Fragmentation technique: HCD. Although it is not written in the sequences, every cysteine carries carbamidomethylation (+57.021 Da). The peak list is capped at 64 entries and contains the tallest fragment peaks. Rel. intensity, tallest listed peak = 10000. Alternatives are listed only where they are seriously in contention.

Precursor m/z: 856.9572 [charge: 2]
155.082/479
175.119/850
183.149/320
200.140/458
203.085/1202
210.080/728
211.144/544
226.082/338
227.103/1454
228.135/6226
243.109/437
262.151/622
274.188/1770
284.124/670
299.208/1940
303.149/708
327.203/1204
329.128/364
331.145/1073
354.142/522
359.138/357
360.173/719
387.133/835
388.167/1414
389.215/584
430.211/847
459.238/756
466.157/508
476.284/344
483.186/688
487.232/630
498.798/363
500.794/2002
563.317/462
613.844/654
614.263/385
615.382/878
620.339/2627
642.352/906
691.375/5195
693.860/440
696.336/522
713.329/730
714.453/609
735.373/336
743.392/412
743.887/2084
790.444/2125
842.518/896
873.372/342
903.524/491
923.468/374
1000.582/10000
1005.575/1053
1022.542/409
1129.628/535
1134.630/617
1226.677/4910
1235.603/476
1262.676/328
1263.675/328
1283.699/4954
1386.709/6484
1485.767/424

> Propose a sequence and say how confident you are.
* GLVCGPEPLVAGSTLSR 0.98

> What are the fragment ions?
int(GP) = 155.082 | y1 = 175.119 | int(PL-CO) = 183.149 | int(PL) = 211.144 | int(PE) = 227.103 | int(VAG) = 228.135 | y2 = 262.151 | int(GPE) = 284.124 | b4 = 430.211 | a5 = 459.238 | y4 = 476.284 | b5 = 487.232 | y10++ = 500.794 | y5 = 563.317 | y12++ = 613.844 | y6 = 620.339 | y13++ = 642.352 | y7 = 691.375 | b7 = 713.329 | y8 = 790.444 | y9 = 903.524 | b9 = 923.468 | y10 = 1000.582 | b10 = 1022.542 | y11 = 1129.628 | y12 = 1226.677 | y13 = 1283.699

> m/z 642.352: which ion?
mz=642.352; ion=y13++; description=the last 13 residues (GPEPLVAGSTLSR), charge 2+

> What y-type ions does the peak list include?
y1, y2, y4, y5, y6, y7, y8, y9, y10, y11, y12 and y13.

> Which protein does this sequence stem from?
Keratin, type II cuticular Hb4 (KRT84, Q9NSB2), residues 493 to 509.